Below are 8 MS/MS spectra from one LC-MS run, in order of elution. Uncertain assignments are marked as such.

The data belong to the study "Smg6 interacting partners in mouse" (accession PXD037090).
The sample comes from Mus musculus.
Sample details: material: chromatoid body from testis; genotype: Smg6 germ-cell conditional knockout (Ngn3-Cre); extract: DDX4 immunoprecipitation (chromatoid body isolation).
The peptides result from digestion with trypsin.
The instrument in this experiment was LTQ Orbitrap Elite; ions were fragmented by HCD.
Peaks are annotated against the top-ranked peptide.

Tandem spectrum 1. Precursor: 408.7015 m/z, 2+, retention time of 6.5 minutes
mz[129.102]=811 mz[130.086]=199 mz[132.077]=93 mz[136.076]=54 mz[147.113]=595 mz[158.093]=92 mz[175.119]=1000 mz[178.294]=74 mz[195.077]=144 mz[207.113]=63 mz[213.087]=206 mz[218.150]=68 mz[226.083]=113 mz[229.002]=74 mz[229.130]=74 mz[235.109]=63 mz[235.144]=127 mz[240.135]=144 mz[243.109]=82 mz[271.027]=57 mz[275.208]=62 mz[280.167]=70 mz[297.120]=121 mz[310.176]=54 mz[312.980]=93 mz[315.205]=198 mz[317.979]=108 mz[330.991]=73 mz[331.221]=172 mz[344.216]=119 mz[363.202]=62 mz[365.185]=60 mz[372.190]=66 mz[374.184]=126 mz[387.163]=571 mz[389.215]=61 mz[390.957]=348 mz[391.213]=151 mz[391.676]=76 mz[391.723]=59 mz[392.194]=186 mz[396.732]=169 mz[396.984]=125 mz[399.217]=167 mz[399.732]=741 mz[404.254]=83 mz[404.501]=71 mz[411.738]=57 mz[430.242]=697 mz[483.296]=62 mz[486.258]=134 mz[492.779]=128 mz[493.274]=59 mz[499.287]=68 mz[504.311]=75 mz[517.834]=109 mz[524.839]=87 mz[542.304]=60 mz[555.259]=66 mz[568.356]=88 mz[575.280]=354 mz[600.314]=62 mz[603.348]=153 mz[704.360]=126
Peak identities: 175.12 y1 +R | 430.24 y4 +PAS | 387.16 b3 +RDD | 555.26 b5 +PA | 158.09 y1-NH3 | 207.11 y4-NH3²⁺
Proposed peptide: RDDPASR
Reliability: 75%
Other contenders: none found
Measured neutral mass: 815.388 Da

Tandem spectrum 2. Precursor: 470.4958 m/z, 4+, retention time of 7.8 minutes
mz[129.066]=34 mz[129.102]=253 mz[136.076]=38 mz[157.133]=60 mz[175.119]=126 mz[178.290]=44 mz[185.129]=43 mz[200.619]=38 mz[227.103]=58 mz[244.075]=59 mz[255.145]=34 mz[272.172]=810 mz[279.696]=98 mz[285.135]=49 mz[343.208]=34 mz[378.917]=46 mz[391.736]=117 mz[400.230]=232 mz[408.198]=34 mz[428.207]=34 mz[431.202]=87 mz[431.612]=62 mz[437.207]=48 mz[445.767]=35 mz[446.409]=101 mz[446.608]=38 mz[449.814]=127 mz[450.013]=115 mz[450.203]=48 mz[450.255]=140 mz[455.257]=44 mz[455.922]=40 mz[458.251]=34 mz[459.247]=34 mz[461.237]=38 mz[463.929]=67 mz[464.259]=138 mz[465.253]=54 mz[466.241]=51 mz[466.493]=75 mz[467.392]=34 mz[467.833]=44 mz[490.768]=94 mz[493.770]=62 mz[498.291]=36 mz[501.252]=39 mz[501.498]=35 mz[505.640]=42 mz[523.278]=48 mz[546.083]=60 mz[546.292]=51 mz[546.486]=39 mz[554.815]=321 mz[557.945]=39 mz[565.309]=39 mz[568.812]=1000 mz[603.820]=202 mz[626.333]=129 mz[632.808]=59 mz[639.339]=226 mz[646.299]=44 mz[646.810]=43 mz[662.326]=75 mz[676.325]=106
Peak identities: 175.12 y1 +R | 400.23 y3 +PQ | 200.62 y3²⁺ | 632.81 b10²⁺ | 676.33 b11²⁺ +S | 466.24 parent-NH3⁴⁺ | 136.08 Imm-Y | 466.49 parent-NH3⁴⁺ iso1
Proposed peptide: RIYERPSTTC(cam)SKPQR
Reliability: 90%
Other contenders: none found
Calculated mass: 1877.9530 Da
Precursor error: +0.6 ppm
From protein: Katanin p80 WD40 repeat-containing subunit B1 (Katnb1, Q8BG40)
Location: 335-349
Measured neutral mass: 1877.954 Da

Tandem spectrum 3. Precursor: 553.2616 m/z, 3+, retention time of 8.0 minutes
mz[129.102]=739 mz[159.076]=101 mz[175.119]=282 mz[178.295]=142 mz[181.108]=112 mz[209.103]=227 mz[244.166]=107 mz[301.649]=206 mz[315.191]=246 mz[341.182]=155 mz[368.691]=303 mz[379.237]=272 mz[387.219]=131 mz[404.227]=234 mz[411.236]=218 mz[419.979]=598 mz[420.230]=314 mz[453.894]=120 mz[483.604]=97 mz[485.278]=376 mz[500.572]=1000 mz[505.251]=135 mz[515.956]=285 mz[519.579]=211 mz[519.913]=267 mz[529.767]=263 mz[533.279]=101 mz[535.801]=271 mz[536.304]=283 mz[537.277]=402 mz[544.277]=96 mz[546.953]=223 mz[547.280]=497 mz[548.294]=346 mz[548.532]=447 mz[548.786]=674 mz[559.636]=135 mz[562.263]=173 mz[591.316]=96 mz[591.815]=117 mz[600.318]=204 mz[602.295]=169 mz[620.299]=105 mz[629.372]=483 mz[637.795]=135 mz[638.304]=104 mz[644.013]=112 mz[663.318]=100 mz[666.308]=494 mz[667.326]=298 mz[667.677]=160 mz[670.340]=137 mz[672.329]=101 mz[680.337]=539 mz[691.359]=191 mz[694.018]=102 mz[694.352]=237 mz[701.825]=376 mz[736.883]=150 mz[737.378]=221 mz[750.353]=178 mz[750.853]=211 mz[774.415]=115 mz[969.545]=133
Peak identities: 175.12 y1 +R | 602.30 y6 | 301.65 y6²⁺ | 529.77 y9²⁺ +YRH | 637.80 y11²⁺ +SE | 666.31 y12²⁺ +G | 701.83 y13²⁺ +A | 750.35 y14²⁺ +P | 500.57 y14³⁺ | 519.58 y15³⁺ +G | 159.08 b2 +TG | 519.91 y15³⁺ iso1 | 750.85 y14²⁺ iso1
Proposed peptide: TGPAGSEYRHPGASDR
Reliability: 90%
Other contenders: none found
Calculated mass: 1656.7604 Da
Precursor error: +1.5 ppm
From protein: Pleiotropic regulator 1 (Plrg1, Q922V4)
Location: 141-156
Measured neutral mass: 1656.763 Da

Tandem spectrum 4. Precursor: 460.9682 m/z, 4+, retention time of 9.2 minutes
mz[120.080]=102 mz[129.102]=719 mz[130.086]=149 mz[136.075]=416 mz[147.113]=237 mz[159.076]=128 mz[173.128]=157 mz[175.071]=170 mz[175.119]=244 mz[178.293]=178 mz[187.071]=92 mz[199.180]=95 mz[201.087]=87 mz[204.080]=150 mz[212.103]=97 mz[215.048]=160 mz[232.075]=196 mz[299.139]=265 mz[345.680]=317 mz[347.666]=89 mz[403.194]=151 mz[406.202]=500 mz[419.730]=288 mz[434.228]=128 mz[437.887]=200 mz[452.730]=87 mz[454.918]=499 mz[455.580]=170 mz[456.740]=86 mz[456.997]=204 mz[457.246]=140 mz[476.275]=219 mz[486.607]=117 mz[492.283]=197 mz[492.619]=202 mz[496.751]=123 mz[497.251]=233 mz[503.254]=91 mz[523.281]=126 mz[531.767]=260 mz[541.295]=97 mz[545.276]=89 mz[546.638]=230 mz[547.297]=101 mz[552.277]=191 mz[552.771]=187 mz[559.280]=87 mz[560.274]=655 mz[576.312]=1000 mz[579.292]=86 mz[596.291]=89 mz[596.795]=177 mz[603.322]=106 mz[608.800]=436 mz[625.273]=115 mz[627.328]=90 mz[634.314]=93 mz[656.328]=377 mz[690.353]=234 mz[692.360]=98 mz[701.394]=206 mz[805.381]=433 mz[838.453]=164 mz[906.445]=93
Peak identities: 175.12 y1 +R | 603.32 y5 | 690.35 y6 +S | 345.68 y6²⁺ | 805.38 y7 +D | 403.19 y7²⁺ | 503.25 y9²⁺ +SI | 531.77 y10²⁺ +G | 560.27 y11²⁺ +G | 608.80 y12²⁺ +P | 406.20 y12³⁺ | 212.10 internal PGG | 136.08 Imm-Y
Proposed peptide: MKDSYPGGSIDSGNKER
Reliability: 99%
Other contenders: none found
Calculated mass: 1839.8421 Da
Precursor error: +0.9 ppm
From protein: Disintegrin and metalloproteinase domain-containing protein 2 (Adam2, Q60718)
Location: 650-666
Measured neutral mass: 1839.844 Da

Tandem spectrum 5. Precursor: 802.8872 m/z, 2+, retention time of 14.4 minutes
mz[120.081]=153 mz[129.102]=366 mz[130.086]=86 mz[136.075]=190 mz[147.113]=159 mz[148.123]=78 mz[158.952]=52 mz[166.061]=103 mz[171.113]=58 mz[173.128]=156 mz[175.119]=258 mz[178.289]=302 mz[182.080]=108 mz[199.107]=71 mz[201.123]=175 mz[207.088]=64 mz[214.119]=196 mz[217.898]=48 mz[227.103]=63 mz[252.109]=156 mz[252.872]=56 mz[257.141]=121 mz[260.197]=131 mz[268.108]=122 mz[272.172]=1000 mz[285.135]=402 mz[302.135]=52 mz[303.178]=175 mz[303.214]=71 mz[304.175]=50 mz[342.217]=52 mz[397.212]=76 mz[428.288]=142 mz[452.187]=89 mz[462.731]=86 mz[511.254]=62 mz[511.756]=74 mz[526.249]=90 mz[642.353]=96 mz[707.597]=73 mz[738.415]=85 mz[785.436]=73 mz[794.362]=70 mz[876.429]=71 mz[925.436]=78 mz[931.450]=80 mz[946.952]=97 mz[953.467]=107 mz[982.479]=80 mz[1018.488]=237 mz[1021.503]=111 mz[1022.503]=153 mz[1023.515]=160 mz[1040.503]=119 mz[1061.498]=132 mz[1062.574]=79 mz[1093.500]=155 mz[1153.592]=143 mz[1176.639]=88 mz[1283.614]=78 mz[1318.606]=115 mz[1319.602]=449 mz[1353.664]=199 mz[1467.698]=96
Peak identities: 175.12 y1 +R | 953.47 y8 | 1040.50 y9 +S | 1153.59 y10 +L | 1353.66 y12 +AE | 1467.70 y13 +N | 252.11 b2 +HN | 452.19 b4 +AE | 342.22 y3-NH3 | 1022.50 y9-H2O | 511.76 y9-H2O²⁺ | 794.36 parent-NH3²⁺ | 136.08 Imm-Y | 1023.52 y9-H2O iso1
Proposed peptide: HNAELSSYESQIAR
Reliability: 90%
Other contenders: none found
Calculated mass: 1603.7590 Da
Precursor error: +0.5 ppm
From protein: Coiled-coil domain-containing protein 171 (Ccdc171, E9Q1U1)
Location: 58-71
Measured neutral mass: 1603.760 Da

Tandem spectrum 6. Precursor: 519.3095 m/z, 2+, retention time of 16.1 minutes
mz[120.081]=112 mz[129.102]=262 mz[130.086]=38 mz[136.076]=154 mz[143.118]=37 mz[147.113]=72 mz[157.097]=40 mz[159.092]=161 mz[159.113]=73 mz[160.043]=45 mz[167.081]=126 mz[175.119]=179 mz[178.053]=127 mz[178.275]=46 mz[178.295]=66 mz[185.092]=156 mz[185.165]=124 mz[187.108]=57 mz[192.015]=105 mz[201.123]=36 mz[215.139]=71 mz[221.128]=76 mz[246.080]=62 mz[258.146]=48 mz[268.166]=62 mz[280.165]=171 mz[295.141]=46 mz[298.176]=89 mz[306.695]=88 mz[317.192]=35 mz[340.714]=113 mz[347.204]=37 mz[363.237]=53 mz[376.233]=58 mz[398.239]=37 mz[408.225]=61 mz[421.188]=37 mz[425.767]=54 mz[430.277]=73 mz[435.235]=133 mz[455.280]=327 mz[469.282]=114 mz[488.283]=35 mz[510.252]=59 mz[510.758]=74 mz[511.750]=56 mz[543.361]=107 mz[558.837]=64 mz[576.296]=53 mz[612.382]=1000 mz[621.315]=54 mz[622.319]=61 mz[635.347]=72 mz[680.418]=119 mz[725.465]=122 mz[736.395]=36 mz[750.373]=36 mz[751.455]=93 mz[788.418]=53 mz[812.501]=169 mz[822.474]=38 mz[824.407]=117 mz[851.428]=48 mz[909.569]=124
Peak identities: 175.12 y1 +R | 612.38 y6 | 306.70 y6²⁺ | 725.47 y7 +L | 363.24 y7²⁺ | 812.50 y8 +S | 455.28 y9²⁺ +P | 398.24 y8-NH3²⁺ | 295.14 b4-H2O | 408.23 b5-H2O | 280.17 internal PSL-H2O | 298.18 internal PSL
Proposed peptide: GAPSLPAAVVR
Reliability: 99%
Other contenders: none found
Calculated mass: 1036.6029 Da
Precursor error: +1.5 ppm
From protein: Ras-associating and dilute domain-containing protein (Radil, Q69Z89)
Location: 419-429
Measured neutral mass: 1036.604 Da

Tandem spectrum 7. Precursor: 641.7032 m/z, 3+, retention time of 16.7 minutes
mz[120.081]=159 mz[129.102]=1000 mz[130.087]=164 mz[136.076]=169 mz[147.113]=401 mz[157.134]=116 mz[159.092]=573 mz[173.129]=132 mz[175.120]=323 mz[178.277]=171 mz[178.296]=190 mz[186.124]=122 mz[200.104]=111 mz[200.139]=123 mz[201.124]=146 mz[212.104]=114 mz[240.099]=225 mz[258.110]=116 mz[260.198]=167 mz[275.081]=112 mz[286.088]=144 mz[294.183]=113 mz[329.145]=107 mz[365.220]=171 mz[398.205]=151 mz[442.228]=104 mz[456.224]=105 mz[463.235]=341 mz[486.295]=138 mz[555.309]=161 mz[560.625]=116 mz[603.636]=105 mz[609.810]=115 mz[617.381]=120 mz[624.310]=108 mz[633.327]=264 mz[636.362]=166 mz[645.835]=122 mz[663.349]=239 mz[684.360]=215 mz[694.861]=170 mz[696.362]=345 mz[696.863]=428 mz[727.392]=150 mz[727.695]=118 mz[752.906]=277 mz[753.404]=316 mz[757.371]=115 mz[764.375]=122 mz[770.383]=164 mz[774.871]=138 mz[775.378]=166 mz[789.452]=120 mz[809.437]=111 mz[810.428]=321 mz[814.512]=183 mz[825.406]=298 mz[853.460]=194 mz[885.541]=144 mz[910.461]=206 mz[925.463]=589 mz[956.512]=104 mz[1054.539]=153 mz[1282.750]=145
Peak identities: 147.11 y1 +K | 260.20 y2 +L | 814.51 y7 | 885.54 y8 +A | 1282.75 y12 | 200.14 b2 +KA | 910.46 b9 | 555.31 b11²⁺ +KA | 129.10 y1-H2O | 130.09 y1-NH3 | 789.45 y15-H2O²⁺
Proposed peptide: KAQEIAPGDKAIQAELLK
Reliability: 90%
Other contenders: none found
Calculated mass: 1922.0837 Da
Precursor error: +2.1 ppm
From protein: Peptidyl-prolyl cis-trans isomerase D (Ppid, Q9CR16)
Location: 332-349
Measured neutral mass: 1922.088 Da

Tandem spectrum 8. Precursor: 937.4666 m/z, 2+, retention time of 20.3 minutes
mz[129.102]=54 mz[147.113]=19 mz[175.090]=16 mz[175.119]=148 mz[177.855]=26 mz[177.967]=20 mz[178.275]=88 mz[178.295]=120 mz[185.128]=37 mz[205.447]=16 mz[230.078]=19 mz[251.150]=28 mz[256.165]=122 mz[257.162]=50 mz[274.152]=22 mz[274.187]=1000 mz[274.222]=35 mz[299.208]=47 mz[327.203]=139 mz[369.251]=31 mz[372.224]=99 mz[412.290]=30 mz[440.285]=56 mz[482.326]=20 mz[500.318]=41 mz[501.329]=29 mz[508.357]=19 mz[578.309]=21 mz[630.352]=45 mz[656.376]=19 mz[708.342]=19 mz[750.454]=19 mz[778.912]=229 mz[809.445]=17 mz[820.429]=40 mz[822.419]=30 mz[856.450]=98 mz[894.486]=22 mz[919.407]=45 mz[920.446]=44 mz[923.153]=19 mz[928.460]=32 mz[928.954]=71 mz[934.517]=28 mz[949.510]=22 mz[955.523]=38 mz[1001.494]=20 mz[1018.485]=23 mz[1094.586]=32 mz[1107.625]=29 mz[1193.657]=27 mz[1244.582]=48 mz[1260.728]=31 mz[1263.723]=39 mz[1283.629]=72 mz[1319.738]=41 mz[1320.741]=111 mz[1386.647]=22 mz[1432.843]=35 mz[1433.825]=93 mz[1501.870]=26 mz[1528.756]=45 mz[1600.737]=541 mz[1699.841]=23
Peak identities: 175.12 y1 +R | 274.19 y2 +V | 630.35 y6 | 856.45 y8 +PE | 955.52 y9 +V | 656.38 y12²⁺ +TVR | 778.91 y14²⁺ +NM | 919.41 b8 | 1018.49 b9 +V | 1244.58 b11 +PE | 1600.74 b15 | 1699.84 b16 +V | 257.16 y2-NH3 | 1094.59 y10-NH3 | 1193.66 y11-NH3 | 175.09 a2 | 928.46 parent-H2O²⁺ | 928.95 parent-NH3²⁺ | 230.08 internal DN
Proposed peptide: AMDNMTVRVPEAVADVR
Reliability: 90%
Other contenders: none found
Calculated mass: 1872.9186 Da
Precursor error: +0.0 ppm
From protein: Adrenodoxin, mitochondrial (Fdx1, P46656)
Location: 163-179
Measured neutral mass: 1872.919 Da